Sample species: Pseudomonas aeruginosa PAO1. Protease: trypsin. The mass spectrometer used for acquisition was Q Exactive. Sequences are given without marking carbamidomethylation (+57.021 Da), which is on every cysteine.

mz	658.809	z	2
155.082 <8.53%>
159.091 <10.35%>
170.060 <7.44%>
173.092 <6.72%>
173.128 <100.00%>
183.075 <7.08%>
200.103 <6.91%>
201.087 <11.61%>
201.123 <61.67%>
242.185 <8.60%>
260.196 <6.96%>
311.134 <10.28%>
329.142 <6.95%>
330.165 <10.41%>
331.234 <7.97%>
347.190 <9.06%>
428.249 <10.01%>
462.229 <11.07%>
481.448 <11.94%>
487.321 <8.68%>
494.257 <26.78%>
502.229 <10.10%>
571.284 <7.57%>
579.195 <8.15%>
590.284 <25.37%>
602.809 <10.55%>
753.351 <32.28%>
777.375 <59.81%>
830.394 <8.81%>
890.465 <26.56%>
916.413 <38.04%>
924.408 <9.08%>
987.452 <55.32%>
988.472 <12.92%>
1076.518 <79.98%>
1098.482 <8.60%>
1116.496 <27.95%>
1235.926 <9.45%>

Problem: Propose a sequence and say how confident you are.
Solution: SLEAYYQETGR
ID confidence: firm, 99%

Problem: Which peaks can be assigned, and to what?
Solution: int EA-CO = 173.092 | a2 = 173.128 | int EA-H2O = 183.075 | int EA = 201.087 | b2 = 201.123 | b3 = 330.165 | y4 = 462.229 | y5 = 590.284 | y6 = 753.351 | y7 = 916.413 | y8 = 987.452 | y9-H2O = 1098.482 | y9 = 1116.496
Further peaks fit a co-eluting peptide: LKGELPADFAEK (2+, m/z 659.36): b2 = 242.185 | y3 = 347.190 | b4 = 428.249 | y4 = 494.257 | y7 = 777.375 | y8 = 890.465 | y10 = 1076.518